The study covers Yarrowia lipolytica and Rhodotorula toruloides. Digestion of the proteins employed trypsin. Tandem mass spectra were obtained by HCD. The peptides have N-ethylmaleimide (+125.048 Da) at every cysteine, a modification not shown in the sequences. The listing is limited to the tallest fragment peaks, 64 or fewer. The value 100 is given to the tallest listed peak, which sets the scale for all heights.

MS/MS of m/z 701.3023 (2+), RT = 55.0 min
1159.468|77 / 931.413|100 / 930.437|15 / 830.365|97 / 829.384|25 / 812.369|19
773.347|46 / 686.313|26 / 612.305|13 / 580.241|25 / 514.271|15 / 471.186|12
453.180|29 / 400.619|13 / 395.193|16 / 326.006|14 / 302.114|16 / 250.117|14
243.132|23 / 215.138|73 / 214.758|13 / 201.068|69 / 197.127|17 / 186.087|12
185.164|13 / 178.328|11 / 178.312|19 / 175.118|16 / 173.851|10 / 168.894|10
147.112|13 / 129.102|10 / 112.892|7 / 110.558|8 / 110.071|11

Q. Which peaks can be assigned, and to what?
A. y9 at 931.413, y8 at 830.365, y10 at 1159.468, a2 at 215.138, y7 at 773.347, b3-H2O at 453.180, y6 at 686.313, y10++ at 580.241, b2 at 243.132, y8-H2O at 812.369, y4 at 514.271, y1 at 147.112, b3 at 471.186, y1-H2O at 129.102

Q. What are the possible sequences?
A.
1) ELCTGSN[+0.9840]GFGYK - 90%